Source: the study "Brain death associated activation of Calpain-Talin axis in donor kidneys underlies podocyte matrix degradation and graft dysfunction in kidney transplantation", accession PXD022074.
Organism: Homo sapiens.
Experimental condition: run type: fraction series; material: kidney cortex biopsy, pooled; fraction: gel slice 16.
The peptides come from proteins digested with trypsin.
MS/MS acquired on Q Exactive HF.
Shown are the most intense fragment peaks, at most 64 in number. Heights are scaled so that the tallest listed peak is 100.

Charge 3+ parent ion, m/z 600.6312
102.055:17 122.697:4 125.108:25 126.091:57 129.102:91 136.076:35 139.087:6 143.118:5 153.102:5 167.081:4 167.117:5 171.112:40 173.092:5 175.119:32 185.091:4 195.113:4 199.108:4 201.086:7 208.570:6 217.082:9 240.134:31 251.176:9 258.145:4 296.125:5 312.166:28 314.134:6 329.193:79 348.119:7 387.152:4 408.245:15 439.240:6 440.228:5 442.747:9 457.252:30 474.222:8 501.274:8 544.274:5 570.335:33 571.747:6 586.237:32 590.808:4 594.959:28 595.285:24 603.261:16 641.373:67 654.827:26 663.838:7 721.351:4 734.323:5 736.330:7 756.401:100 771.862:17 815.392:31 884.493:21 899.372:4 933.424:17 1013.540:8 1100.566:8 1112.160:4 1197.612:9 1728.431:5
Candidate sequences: {"(ac)-KSTDEPSEKDALQPGR": 0.90}
Elemental formula: C74H122N22O30; Protein's organism: Homo sapiens; Observed mass: 1798.872 Da; Residues whose order the peaks leave open: P14-G15
Assignments:
* 102.055 = E immonium
* 143.118 = a1
* 167.081 = int. PS-H2O
* 171.112 = b1
* 175.119 = y1
* 185.091 = int. PS
* 217.082 = int. TD
* 240.134 = b2-H2O
* 258.145 = b2
* 296.125 = int. EPS-H2O
* 312.166 = y3-NH3
* 314.134 = int. EPS
* 329.193 = y3
* 439.240 = y4-H2O
* 440.228 = y4-NH3
* 442.747 = y8++
* 457.252 = y4
* 474.222 = b4
* 570.335 = y5
* 571.747 = b10-NH3++
* 586.237 = b5-NH3
* 590.808 = y11-NH3++
* 594.959 = prec-NH3+++
* 603.261 = b5
* 641.373 = y6
* 654.827 = y12-H2O++
* 663.838 = y12++
* 721.351 = y13++
* 756.401 = y7
* 771.862 = y14++
* 815.392 = y15++
* 884.493 = y8
* 899.372 = b8-NH3
* 1013.540 = y9
* 1100.566 = y10
* 1197.612 = y11